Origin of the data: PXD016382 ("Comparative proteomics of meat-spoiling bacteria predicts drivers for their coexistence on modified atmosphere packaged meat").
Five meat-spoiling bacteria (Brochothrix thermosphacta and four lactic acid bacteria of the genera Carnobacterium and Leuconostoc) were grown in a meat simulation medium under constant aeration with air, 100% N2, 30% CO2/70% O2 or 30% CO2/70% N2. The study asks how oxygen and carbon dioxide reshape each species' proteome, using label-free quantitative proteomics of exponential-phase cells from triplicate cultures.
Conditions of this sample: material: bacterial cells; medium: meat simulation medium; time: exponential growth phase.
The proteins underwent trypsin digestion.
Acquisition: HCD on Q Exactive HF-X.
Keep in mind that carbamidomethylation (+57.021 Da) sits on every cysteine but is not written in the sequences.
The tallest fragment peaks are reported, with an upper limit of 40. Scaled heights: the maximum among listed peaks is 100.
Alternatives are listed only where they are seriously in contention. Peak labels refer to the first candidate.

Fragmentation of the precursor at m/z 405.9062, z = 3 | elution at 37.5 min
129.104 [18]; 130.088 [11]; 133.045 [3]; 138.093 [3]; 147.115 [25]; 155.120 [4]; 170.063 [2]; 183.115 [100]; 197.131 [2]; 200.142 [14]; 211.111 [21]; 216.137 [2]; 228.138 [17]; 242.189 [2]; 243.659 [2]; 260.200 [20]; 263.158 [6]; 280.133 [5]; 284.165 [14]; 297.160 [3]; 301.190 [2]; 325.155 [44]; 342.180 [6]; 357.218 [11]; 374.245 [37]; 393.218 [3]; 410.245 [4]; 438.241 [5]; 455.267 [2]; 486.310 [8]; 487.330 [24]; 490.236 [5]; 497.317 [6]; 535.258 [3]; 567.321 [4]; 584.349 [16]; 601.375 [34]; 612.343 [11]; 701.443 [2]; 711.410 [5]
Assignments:
  133.045 Imm-C(cam)
  243.659 y4(2+)
  486.310 y4
  701.443 y6
First choice: QLCLSKPTLR
Posterior probability: 60%
Alternatives: none